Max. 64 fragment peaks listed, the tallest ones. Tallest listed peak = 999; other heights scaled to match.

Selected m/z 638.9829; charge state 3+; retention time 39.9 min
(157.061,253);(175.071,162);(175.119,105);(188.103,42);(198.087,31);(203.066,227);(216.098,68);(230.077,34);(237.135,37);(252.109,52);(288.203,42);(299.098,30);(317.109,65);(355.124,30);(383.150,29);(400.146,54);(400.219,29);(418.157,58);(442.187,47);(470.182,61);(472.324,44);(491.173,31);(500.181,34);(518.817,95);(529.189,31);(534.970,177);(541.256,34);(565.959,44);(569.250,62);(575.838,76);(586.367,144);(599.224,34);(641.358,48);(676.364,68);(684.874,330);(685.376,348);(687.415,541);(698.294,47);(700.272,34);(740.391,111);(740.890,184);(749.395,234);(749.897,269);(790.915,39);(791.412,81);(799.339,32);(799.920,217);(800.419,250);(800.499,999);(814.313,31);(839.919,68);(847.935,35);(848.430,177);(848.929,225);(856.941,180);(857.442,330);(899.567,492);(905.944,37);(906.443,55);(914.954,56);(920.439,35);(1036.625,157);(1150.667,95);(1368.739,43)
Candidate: SDNTESMNHVITNK[+56.0262]IR
Estimated confidence: 90%
Matched intensity: 87% | Cleavages seen: 14 of 15 | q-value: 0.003 | Protein match: Putative transcriptional regulator, AsnC family (NVIE_029540, A0A060HW21) | Residues: 46-61
Peak annotations: 800.499 y6+, 687.415 y5+, 899.567 y7+, 685.376 y11++ 13C, 684.874 y11++, 857.442 y14++ 13C, 749.897 y12++ 13C, 800.419 y13++ 13C, 749.395 y12++, 203.066 b2+, 848.929 y14-NH3++ 13C, 799.920 y13++, 740.890 y12-H2O++ 13C, 856.941 y14++, 848.430 y14-NH3++, 175.071 a2+, 1036.625 y8+, 586.367 y4+, 740.391 y12-H2O++, 175.119 y1+, 518.817 y8++, 1150.667 y9+, 791.412 y13-NH3++, 575.838 y9++, 676.364 y11-NH3++, 216.098 internal NT, 317.109 b3+, 470.182 internal SMNH, 418.157 b4+, 906.443 y15-NH3++ 13C, 400.146 b4-H2O+, 252.109 internal NH, 641.358 y10++, 472.324 y3+, 1368.739 y11+, 188.103 internal NT-CO, 288.203 y2+, 790.915 y13-H2O++, 905.944 y15-NH3++, 237.135 internal HV, 847.935 y14-H2O++, 500.181 b9-NH3++, 230.077 internal DN, 198.087 internal NT-H2O, 529.189 b5-H2O+, 299.098 b3-H2O+, 400.219 internal TNK[+56.0262], 383.150 internal MNH

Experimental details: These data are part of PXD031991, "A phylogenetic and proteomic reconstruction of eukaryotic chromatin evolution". Sample conditions: organism: Acanthamoeba castellanii; extract: acid-extracted histones. For digestion, trypsin was used. Spectra from Orbitrap Fusion Lumos, fragmentation method HCD.